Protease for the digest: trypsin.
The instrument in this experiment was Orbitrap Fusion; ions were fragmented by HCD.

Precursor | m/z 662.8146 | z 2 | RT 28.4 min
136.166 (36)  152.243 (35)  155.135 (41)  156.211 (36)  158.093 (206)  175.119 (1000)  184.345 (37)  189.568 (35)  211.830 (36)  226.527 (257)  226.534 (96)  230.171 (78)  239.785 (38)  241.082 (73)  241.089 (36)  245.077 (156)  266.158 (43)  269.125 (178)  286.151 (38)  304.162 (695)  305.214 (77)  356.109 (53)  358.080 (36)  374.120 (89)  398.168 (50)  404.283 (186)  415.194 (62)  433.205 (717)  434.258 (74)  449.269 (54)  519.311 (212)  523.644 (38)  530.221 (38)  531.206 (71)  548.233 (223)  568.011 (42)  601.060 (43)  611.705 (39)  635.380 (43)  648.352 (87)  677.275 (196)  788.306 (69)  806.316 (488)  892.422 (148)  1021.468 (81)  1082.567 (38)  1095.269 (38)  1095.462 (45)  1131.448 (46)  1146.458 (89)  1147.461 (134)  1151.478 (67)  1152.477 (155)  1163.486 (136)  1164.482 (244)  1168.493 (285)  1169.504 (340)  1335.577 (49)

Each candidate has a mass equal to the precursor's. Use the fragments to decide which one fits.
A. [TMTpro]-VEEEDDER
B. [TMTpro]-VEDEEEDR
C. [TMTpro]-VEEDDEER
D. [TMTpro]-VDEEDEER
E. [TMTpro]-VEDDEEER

Best fit: D
Matched fragment ions of the b and y series: 4 for A, 5 for B, 7 for C, 11 for D and 8 for E.

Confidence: firm
Ions assigned: 175.119 -> y1, 304.162 -> y2, 433.205 -> y3, 548.233 -> y4, 677.275 -> y5, 806.316 -> y6, 404.283 -> b1, 519.311 -> b2, 648.352 -> b3, 892.422 -> b5, 1021.468 -> b6, 158.093 -> y1-NH3, 286.151 -> y2-H2O, 415.194 -> y3-H2O, 530.221 -> y4-H2O, 531.206 -> y4-NH3, 788.306 -> y6-H2O, 245.077 -> DE internal, 356.109 -> DEE-H2O internal, 374.120 -> DEE internal, 305.214 -> tag ion